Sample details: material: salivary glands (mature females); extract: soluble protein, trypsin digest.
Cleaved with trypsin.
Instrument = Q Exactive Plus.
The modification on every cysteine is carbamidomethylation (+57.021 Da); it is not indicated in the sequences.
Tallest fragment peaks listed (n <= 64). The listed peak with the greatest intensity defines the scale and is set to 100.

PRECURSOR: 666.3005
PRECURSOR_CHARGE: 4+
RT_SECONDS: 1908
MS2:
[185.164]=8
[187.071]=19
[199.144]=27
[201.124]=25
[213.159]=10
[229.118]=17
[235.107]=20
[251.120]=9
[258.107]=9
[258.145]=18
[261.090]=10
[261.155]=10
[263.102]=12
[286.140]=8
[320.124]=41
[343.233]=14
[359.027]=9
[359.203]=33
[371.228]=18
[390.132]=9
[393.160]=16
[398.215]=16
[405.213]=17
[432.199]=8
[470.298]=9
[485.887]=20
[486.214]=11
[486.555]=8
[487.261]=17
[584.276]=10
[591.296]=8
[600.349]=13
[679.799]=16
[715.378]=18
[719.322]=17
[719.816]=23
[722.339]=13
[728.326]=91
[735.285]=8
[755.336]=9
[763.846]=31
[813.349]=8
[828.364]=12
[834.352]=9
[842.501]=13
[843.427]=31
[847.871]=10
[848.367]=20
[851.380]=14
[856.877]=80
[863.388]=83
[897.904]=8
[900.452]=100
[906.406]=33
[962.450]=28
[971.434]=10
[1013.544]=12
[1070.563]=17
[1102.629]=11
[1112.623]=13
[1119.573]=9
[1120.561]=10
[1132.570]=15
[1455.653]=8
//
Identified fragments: no assignments
Proposed peptide: unidentified
Measured neutral mass: 2661.173 Da